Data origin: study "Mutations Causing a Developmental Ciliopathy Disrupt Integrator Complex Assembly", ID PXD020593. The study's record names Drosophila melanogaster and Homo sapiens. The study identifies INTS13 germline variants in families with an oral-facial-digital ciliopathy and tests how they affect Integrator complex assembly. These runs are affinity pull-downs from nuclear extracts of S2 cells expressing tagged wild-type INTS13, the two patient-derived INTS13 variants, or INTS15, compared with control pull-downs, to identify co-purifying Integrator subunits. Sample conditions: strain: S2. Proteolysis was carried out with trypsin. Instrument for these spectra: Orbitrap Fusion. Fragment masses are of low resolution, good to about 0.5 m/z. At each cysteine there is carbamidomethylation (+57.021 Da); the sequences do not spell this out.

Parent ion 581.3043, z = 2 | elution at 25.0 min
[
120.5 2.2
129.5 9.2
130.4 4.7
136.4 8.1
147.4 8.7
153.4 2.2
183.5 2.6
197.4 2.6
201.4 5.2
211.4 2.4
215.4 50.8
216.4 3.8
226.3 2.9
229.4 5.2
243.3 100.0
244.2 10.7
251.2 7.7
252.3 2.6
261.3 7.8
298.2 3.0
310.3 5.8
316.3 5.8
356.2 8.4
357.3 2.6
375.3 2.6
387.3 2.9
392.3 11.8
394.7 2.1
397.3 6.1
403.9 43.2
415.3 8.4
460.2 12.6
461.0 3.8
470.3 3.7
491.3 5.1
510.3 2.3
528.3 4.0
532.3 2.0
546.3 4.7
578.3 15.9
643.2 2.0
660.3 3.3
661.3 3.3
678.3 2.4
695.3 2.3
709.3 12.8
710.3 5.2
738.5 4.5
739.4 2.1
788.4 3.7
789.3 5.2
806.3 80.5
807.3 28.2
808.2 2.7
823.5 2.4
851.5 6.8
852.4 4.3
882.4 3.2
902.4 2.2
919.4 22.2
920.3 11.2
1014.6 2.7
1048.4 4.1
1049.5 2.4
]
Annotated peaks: [(147.4, "y1"), (261.3, "y2"), (392.3, "y3"), (491.3, "y4"), (578.3, "y5"), (709.3, "y6"), (806.3, "y7"), (403.9, "y7^2+"), (919.4, "y8"), (460.2, "y8^2+"), (1048.4, "y9"), (356.2, "b3"), (788.4, "y7-H2O"), (789.3, "y7-NH3"), (902.4, "y8-NH3"), (215.4, "a2"), (243.3, "b2 or y2-H2O"), (357.3, "b3 M+1"), (710.3, "y6 M+1"), (807.3, "y7 M+1"), (920.3, "y8 M+1"), (1049.5, "y9 M+1")]
Sequence: LELPMSVMNK
Estimated confidence: very high, 99%
Alternatives: none
Neutral mass: 1160.594 Da | Stretches of unproven order: none